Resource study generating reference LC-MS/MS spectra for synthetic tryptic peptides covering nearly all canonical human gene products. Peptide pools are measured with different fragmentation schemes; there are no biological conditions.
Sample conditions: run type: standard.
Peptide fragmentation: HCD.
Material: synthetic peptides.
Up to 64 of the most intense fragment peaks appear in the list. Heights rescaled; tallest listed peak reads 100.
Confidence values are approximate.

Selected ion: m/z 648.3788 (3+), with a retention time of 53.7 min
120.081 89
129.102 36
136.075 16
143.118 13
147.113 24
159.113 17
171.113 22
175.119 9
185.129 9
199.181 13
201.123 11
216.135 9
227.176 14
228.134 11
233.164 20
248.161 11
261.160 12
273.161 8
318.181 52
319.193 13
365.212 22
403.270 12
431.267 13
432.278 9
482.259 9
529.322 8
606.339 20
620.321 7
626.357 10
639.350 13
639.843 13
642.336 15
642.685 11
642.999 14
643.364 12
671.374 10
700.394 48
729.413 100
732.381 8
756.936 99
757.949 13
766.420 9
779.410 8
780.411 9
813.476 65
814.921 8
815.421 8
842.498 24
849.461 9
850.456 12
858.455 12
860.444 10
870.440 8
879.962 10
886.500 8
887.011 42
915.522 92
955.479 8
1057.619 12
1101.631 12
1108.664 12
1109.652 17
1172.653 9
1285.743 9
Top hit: LGFLLNLDSKLPAELATK
Chance of being right: 99%
Competing matches: none found
Chemical formula: C90H151N21O26
Explained peaks:
F immonium 120.081
y_1-H2O 129.102
a_2 143.118
y_1 147.113
b_2 171.113
LA internal 185.129
LL-CO internal 199.181
SK internal 216.135
LL internal 227.176
LN internal 228.134
FL-CO internal 233.164
y_2 248.161
FL internal 261.160
b_3 318.181
y_3 319.193
y_7(2+) 365.212
a_4 403.270
b_4 431.267
y_4 432.278
PAELA internal 482.259
y_10(2+) 529.322
y_12(2+) 643.364
y_13(2+) 700.394
y_7 729.413
y_14(2+) 756.936
y_15(2+) 813.476
y_8 842.498
b_8 886.500
y_16(2+) 887.011
y_17(2+) 915.522
y_10 1057.619
b_10 1101.631
y_11 1172.653
y_12 1285.743